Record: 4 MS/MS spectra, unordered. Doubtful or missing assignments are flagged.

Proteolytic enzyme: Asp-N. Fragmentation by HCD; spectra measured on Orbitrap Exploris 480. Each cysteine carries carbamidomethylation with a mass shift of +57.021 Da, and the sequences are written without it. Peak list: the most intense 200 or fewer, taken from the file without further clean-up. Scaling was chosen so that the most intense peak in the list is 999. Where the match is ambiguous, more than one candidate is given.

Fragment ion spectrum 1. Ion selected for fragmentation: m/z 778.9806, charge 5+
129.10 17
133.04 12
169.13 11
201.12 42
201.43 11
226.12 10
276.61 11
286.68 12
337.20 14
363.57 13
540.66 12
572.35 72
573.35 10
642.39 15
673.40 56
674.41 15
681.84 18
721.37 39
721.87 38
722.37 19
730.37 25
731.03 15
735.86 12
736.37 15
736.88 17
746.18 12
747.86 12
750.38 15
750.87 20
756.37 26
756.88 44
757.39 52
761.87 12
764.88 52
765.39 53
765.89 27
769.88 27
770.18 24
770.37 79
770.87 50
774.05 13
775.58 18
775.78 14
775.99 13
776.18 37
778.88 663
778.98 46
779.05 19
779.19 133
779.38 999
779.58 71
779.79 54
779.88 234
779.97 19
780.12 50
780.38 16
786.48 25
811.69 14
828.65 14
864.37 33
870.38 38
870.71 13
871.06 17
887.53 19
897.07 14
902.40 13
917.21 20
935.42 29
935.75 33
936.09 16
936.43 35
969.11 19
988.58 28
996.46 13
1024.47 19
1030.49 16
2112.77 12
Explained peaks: 572.35: y5, 286.68: y5²⁺, 673.40: y6, 337.20: y6²⁺, 786.48: y7, 887.53: y8, 988.58: y9, 642.39: y12²⁺, 902.40: b23³⁺, 935.42: b24³⁺, 201.12: a2, 775.58: precursor-NH3⁵⁺, 133.04: immonium C(cam), 573.35: y5 isotope, 674.41: y6 isotope, 775.78: precursor-NH3⁵⁺ isotope, 775.99: precursor-NH3⁵⁺ 2nd isotope, 776.18: precursor-NH3⁵⁺ 3rd isotope, 935.75: b24³⁺ isotope, 936.09: b24³⁺ 2nd isotope, 936.43: b24³⁺ 3rd isotope
Candidate sequences: {"DLCTRSGTSFDCNKFLRSDDMTPVVTTITPKRTA": 0.60}
Measured neutral mass: 3889.867 Da

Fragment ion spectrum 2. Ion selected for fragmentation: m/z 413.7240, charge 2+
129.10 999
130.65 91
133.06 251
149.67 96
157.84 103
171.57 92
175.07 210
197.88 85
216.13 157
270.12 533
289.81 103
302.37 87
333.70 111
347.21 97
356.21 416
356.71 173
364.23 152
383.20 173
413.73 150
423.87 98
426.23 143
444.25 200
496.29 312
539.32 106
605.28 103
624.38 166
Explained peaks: 133.06: y1, 270.12: y2, 383.20: y3, 356.21: y6²⁺, 444.25: b4, 347.21: y6-H2O²⁺, 426.23: b4-H2O, 539.32: b5-H2O, 216.13: a2, 413.73: precursor²⁺
Candidate sequences: {"DKLSLHN": 0.98}
Modified residues: none
Molecular formula: C35H59N11O12
Calculated monoisotopic mass: 825.4345 Da
Measured neutral mass: 825.433 Da

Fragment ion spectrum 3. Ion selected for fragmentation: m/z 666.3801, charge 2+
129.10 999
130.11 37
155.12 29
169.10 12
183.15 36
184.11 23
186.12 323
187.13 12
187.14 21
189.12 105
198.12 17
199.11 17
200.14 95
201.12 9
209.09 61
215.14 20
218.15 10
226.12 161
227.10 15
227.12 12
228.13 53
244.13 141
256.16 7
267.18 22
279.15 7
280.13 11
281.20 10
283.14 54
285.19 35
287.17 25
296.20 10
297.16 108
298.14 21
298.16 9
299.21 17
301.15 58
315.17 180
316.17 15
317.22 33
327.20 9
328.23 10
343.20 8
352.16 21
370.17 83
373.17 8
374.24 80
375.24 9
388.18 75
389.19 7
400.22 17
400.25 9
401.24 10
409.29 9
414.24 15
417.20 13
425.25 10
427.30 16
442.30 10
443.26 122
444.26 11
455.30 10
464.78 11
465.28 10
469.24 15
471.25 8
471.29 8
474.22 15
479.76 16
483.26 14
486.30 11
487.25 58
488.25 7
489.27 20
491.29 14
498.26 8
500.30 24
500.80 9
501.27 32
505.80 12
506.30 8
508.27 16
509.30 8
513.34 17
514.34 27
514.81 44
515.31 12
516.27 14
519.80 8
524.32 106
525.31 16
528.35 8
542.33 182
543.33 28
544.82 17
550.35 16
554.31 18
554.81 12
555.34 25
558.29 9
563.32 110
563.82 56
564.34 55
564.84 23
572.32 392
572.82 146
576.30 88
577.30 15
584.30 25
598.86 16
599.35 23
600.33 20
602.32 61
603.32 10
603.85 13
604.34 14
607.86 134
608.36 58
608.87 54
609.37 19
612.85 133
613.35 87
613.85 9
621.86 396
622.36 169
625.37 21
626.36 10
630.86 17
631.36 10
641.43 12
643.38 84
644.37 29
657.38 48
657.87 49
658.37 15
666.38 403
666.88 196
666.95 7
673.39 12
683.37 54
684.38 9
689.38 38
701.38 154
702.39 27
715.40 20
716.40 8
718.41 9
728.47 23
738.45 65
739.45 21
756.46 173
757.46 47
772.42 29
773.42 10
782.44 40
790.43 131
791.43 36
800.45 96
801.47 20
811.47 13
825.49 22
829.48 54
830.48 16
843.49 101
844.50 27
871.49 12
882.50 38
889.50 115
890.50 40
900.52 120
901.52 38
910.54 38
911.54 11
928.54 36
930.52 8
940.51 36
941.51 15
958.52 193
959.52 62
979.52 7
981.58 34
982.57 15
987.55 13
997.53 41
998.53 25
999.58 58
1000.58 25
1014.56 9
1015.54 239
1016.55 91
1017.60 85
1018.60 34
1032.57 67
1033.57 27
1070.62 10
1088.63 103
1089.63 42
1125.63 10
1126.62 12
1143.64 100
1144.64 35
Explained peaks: 189.12: y2, 317.22: y3, 374.24: y4, 489.27: y5, 576.30: y6, 689.38: y7, 790.43: y8, 889.50: y9, 1017.60: y10, 509.30: y10²⁺, 1088.63: y11, 544.82: y11²⁺, 244.13: b2, 315.17: b3, 443.26: b4, 542.33: b5, 643.38: b6, 756.46: b7, 843.49: b8, 958.52: b9, 479.76: b9²⁺, 1015.54: b10, 508.27: b10²⁺, 1143.64: b11, 572.32: b11²⁺, 621.86: b12²⁺, 299.21: y3-H2O, 471.25: y5-H2O, 558.29: y6-H2O, 772.42: y8-H2O, 871.49: y9-H2O, 999.58: y10-H2O, 500.30: y10-H2O²⁺, 1070.62: y11-H2O, 226.12: b2-H2O, 227.10: b2-NH3, 297.16: b3-H2O, 298.14: b3-NH3, 425.25: b4-H2O, 524.32: b5-H2O, 525.31: b5-NH3, 625.37: b6-H2O, 626.36: b6-NH3, 738.45: b7-H2O, 825.49: b8-H2O, 940.51: b9-H2O, 997.53: b10-H2O, 1125.63: b11-H2O, 563.32: b11-H2O²⁺, 612.85: b12-H2O²⁺, 287.17: a3, 514.34: a5, 728.47: a7, 930.52: a9, 987.55: a10, 657.38: precursor-H2O²⁺, 657.87: precursor-NH3²⁺, 666.38: precursor²⁺, 186.12: internal GK, 187.14: internal TI-CO, 200.14: internal KA, 201.12: internal VT, 215.14: internal TI, 285.19: internal GKV, 301.15: internal DGK, 328.23: internal KAK, 373.17: internal ISDG, 388.18: internal SDGK, 400.22: internal DGKV, 400.25: internal AKVT, 401.24: internal VTIS, 417.20: internal TISD, 427.30: internal KAKV, 442.30: internal KVTI, 187.13: internal GK isotope, 227.12: b2-H2O isotope, 298.16: b3-H2O isotope, 316.17: b3 isotope, 375.24: y4 isotope, 389.19: internal SDGK isotope, 444.26: b4 isotope, 500.80: y10-H2O²⁺ isotope, 543.33: b5 isotope, 563.82: b11-H2O²⁺ isotope, 572.82: b11²⁺ isotope, 577.30: y6 isotope, 613.35: b12-H2O²⁺ isotope, 613.85: b12-H2O²⁺ 2nd isotope, 622.36: b12²⁺ isotope, 666.88: precursor²⁺ isotope, 739.45: b7-H2O isotope, 757.46: b7 isotope, 773.42: y8-H2O isotope, 791.43: y8 isotope, 844.50: b8 isotope, 890.50: y9 isotope, 959.52: b9 isotope, 998.53: b10-H2O isotope, 1000.58: y10-H2O isotope, 1016.55: b10 isotope, 1018.60: y10 isotope, 1089.63: y11 isotope, 1126.62: b11-H2O isotope, 1144.64: b11 isotope
Candidate sequences: {"DKAKVTISDGKVA": 0.99}
Modified residues: none
Molecular formula: C57H102N16O20
Calculated monoisotopic mass: 1330.7456 Da
Measured neutral mass: 1330.746 Da

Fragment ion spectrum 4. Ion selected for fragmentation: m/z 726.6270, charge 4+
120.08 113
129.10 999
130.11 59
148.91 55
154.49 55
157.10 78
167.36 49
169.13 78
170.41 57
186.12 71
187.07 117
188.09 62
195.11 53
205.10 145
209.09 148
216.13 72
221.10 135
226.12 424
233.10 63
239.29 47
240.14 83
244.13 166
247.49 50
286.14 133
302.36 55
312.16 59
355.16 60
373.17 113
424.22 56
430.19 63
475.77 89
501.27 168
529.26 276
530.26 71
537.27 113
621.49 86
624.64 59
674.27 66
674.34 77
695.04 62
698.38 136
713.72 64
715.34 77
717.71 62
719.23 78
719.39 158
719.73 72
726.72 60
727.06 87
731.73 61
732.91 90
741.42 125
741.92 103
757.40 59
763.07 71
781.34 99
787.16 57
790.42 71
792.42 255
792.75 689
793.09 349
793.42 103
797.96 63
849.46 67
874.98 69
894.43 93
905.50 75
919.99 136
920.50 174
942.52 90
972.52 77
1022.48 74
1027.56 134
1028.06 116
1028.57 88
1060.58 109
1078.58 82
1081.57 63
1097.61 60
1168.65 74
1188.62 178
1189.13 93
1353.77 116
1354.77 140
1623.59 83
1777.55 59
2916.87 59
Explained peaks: 221.10: y2, 537.27: y5, 781.34: y7, 894.43: y8, 1022.48: y9, 792.42: y21³⁺, 244.13: b2, 373.17: b3, 430.19: b4, 529.26: b5, 1081.57: y19-NH3²⁺, 226.12: b2-H2O, 355.16: b3-H2O, 216.13: a2, 501.27: a5, 286.14: internal EGV, 312.16: internal PVD, 120.08: immonium F, 530.26: b5 isotope, 792.75: y21³⁺ isotope, 793.09: y21³⁺ 2nd isotope, 793.42: y21³⁺ 3rd isotope
Candidate sequences: {"DKEGVPVDQQRLIFAGKQLEDSKTMA": 0.90}
Modified residues: none
Molecular formula: C125H207N35O42S
Calculated monoisotopic mass: 2902.4859 Da
Measured neutral mass: 2902.479 Da